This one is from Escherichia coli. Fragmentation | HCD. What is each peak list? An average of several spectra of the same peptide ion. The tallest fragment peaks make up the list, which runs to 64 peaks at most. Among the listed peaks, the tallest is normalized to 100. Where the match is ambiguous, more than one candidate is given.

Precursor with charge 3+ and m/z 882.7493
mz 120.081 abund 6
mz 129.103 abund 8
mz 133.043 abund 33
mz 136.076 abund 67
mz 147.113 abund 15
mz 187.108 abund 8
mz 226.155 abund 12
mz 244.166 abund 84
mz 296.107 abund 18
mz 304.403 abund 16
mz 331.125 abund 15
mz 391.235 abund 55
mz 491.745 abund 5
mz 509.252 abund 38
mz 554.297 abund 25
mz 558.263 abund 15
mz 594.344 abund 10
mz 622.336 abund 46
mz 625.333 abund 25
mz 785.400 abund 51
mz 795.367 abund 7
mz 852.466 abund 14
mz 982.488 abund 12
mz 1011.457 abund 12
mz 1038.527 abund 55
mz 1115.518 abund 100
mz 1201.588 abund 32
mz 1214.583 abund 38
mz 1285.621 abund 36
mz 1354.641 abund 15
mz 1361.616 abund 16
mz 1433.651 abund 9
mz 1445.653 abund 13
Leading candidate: Q(-17.03)FLHIYSQDVAC(+57.02)YGENLAYFPK (confidence 0.99)
Chemical formula: C124H172N28O35S | Monoisotopic mass: 2645.2261 Da | Cleavages seen: 14 of 21 | Order taken from the database: Q1-H4, S7-D9, G14-E15, N16-L17
Fragment ions: 1115.518 b9, 244.166 y2, 136.076 Y immonium, 1038.527 y9, 391.235 y3, 785.400 b6, 622.336 b5, 509.252 b4, 1214.583 b10, 1285.621 b11, 133.043 C(cam) immonium, 1201.588 y10, 625.333 y5, 554.297 y4, 1361.616 y11, 331.125 int SQD, 558.263 b9 2+, 147.113 y1, 852.466 y7, 1445.653 b12, 226.155 y2-H2O, 1011.457 b17 2+, 982.488 b8-H2O, 594.344 a5, 129.103 y1-H2O, 120.081 F immonium, 491.745 b8-H2O 2+